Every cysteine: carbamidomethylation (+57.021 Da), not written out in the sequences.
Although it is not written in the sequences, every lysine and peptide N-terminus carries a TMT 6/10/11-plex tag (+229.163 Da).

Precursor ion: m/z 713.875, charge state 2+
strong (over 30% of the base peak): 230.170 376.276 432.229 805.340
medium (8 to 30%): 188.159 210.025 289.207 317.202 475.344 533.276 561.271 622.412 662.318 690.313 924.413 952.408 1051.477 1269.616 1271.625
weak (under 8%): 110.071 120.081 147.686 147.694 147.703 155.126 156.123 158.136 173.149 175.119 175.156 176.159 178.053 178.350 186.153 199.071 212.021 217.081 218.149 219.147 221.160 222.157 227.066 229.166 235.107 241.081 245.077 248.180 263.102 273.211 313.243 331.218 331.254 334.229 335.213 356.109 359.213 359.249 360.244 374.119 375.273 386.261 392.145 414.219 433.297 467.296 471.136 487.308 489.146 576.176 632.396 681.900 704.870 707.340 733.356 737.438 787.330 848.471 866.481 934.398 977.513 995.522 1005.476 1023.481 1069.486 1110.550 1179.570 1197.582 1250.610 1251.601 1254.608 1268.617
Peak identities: y1 (376.276); y2 (475.344); y3 (622.412); y4 (737.438); y5 (866.481); y6 (995.522); y7 (1110.550); b1 (317.202); b2 (432.229); b3 (561.271); b4 (690.313); b5 (805.340); b6 (952.408); b7 (1051.477); y1-NH3 (359.249); y5-H2O (848.471); y6-H2O (977.513); b2-H2O (414.219); b5-H2O (787.330); b6-H2O (934.398); a1 (289.207); a3 (533.276); a4 (662.318); a6 (924.413); a7 (1023.481); p-H2O^2+ (704.870); internal DE-CO (217.081); internal DE-H2O (227.066); internal DF-CO (235.107); internal DE (245.077); internal DF (263.102); internal DEE-H2O (356.109); internal DEE (374.119); internal EDF (392.145); internal DEED (489.146); immonium F (120.081); tag ion (230.170)
Call: SDEEDFVK
Estimated probability: 99%
Molecular formula: C57[13C]8H101N11[15N]2O22
Calculated monoisotopic mass: 1425.7393 Da
Intensity explained: 73%
Precursor neutral mass: 1425.735 Da
Residues whose order the peaks leave open: none

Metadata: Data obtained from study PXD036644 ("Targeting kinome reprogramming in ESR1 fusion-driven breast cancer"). The study covers Homo sapiens and Mus musculus. The sample: material: patient-derived xenograft tumor; clinical group: ER-positive breast cancer; fraction: 05. The protease used was trypsin. Fragmentation was carried out by HCD, with LTQ Orbitrap as the instrument.